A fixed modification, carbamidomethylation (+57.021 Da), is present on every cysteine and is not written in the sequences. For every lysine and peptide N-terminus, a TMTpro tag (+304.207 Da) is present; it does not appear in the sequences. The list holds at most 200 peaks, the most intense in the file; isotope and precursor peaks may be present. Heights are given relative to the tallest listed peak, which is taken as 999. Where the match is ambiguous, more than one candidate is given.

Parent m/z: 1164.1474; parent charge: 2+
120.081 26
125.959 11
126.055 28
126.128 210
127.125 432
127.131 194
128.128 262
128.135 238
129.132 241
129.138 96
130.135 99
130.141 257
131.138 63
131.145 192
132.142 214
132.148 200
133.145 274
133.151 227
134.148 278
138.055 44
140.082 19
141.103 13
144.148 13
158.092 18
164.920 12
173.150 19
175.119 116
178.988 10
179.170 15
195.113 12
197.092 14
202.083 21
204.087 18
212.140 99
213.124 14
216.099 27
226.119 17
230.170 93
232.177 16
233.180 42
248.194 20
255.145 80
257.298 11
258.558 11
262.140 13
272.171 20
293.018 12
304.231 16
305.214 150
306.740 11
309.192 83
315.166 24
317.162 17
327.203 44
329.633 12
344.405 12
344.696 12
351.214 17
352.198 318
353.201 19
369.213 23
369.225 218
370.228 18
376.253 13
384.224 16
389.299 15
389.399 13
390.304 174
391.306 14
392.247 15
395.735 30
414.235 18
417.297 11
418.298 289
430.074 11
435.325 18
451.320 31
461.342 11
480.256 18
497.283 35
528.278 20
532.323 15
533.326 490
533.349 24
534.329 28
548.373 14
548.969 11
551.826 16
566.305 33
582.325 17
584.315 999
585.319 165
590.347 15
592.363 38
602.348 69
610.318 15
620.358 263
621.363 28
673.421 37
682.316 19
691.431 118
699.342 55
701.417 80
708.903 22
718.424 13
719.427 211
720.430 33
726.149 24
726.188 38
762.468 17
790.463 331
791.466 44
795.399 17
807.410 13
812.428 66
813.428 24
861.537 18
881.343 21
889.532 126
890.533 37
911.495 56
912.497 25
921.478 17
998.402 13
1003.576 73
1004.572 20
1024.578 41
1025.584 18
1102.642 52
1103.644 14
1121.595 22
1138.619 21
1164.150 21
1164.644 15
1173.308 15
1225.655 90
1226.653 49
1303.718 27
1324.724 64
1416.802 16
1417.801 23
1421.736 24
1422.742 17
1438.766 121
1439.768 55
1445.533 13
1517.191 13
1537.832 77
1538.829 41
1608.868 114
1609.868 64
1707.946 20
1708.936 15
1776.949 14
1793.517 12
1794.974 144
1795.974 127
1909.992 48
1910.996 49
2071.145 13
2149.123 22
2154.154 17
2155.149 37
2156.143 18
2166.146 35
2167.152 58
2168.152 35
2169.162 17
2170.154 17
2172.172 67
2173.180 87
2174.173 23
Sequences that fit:
- IDSVAVNVSNLVLDSQPPR (0.99)
Elemental formula: C95[13C]7H172N26[15N]2O33
Calculated monoisotopic mass: 2326.2817 Da
Mass error: -0.6 ppm
Share of listed intensity explained: 85%
Bonds covered: 18 of 18
Order not fixed by the main ion series: none
Peaks accounted for:
ion	m/z
y1	175.119
y2	272.171
y3	369.225
y4	497.283
y5	584.315
y6	699.342
y7	812.428
y8	911.495
y9	1024.578
y10	1138.619
y11	1225.655
y12	1324.724
y13	1438.766
y14	1537.832
y15	1608.868
y16	1707.946
y17	1794.974
y18	1909.992
b1	418.298
b2	533.326
b3	620.358
b4	719.427
b5	790.463
b6	889.532
b7	1003.576
b8	1102.642
b10	1303.718
b11	1416.802
y1-NH3	158.092
y2-NH3	255.145
y3-H2O	351.214
y3-NH3	352.198
y4-NH3	480.256
y5-H2O	566.305
y6-NH3	682.316
y7-NH3	795.399
y10-NH3	1121.595
y13-NH3	1421.736
y17-H2O	1776.949
b3-H2O	602.348
b4-H2O	701.417
a1	390.304
a3	592.363
a4	691.431
a5	762.468
a6	861.537
p++	1164.150
PP internal	195.113
SN internal	202.083
SQ internal	216.099
QP internal	226.119
SNL internal	315.166
NLV internal	327.203
VAVN internal	384.224
VSNL internal	414.235
cleaved tag	305.214
reporter	126.128
reporter	127.125
reporter	127.131
reporter	128.128
reporter	128.135
reporter	129.132
reporter	129.138
reporter	130.135
reporter	130.141
reporter	131.138
reporter	131.145
reporter	132.142
reporter	132.148
reporter	133.145
reporter	133.151
reporter	134.148
y3-NH3 iso1	353.201
y3 iso1	370.228
a1 iso1	391.306
b2 iso1	534.329
y5 iso1	585.319
b3 iso1	621.363
b4 iso1	720.430
b5 iso1	791.466
y7 iso1	813.428
b6 iso1	890.533
y8 iso1	912.497
b7 iso1	1004.572
y9 iso1	1025.584
b8 iso1	1103.644
p++ iso1	1164.644
y11 iso1	1226.653
b11 iso1	1417.801
y13-NH3 iso1	1422.742
y13 iso1	1439.768
y14 iso1	1538.829
y15 iso1	1609.868
y16 iso1	1708.936
y17 iso1	1795.974
y18 iso1	1910.996

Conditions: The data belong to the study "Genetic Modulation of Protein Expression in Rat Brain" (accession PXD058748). Organism(s): Rattus norvegicus. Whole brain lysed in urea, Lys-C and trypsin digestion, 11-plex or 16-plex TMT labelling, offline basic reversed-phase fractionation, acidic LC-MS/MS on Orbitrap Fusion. Sample conditions: material: whole brain. Digestion enzyme: trypsin. Mass spectrometer: Orbitrap Fusion. Fragmentation method: HCD.